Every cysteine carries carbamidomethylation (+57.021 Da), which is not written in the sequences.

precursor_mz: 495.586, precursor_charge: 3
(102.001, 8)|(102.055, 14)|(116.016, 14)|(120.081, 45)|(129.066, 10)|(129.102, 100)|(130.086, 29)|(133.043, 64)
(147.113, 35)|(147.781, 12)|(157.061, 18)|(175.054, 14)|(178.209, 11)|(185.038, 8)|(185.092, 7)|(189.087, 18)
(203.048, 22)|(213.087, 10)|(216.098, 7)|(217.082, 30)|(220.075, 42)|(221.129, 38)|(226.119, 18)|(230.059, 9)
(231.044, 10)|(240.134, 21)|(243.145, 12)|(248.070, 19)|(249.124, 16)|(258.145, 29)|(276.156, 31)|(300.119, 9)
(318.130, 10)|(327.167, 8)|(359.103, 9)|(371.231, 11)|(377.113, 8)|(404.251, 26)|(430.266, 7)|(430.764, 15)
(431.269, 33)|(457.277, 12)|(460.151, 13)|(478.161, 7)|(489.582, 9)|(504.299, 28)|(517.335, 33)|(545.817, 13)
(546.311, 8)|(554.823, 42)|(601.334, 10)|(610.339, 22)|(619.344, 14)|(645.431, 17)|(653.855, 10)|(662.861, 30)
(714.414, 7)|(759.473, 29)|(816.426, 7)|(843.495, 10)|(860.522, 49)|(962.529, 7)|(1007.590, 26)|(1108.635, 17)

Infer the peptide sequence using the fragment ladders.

Precursor: m/z 495.586; charge: 3+; neutral mass: 1483.736 Da.

Start at 19.018 (water plus a proton) and follow the y series from the C-terminus:
y1 147.113: +128.095 = K
y2 276.156: +129.043 = E
y3 404.251: +128.095 = K
y4 517.335: +113.084 = L/I
y5 645.431: +128.096 = K
y6 759.473: +114.042 = N
y7 860.522: +101.049 = T
y8 1007.590: +147.068 = F
y9 1108.635: +101.045 = T
From the last y ion to the whole peptide (MH+): 376.11 = residues left unassigned

b series, read from the N-terminus, beginning at a proton (1.007):
b2 248.070: +247.063 = maybe C(+57.02) + S; order not shown
b3 377.113: +129.043 = E
b4 478.161: +101.048 = T

These singly charged ions give only part of the sequence: <247.063>ETFTNKLKEK. L is written for L/I.

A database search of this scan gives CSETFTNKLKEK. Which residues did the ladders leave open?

247.063 Da is C[Carbamidomethyl]S, whose residues add up to 247.063.
Total: 1483.734 Da calculated, 1483.736 Da from the precursor.

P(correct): 0.99
Explained peaks:
- 147.113: y1
- 276.156: y2
- 404.251: y3
- 517.335: y4
- 645.431: y5
- 759.473: y6
- 860.522: y7
- 430.764: y7 2+
- 1007.590: y8
- 504.299: y8 2+
- 1108.635: y9
- 554.823: y9 2+
- 619.344: y10 2+
- 662.861: y11 2+
- 248.070: b2
- 377.113: b3
- 478.161: b4
- 129.102: y1-H2O
- 130.086: y1-NH3
- 258.145: y2-H2O
- 371.231: y6-H2O 2+
- 843.495: y7-NH3
- 545.817: y9-H2O 2+
- 546.311: y9-NH3 2+
- 610.339: y10-H2O 2+
- 653.855: y11-H2O 2+
- 230.059: b2-H2O
- 359.103: b3-H2O
- 460.151: b4-H2O
- 133.043: a1
- 220.075: a2
- 489.582: precursor-H2O 3+
- 189.087: int SE-CO
- 216.098: int TN
- 217.082: int SE
- 221.129: int TF-CO
- 243.145: int NK
- 249.124: int TF
- 300.119: int SET-H2O
- 318.130: int SET
- 457.277: int TNKL
- 102.055: imm. E
- 120.081: imm. F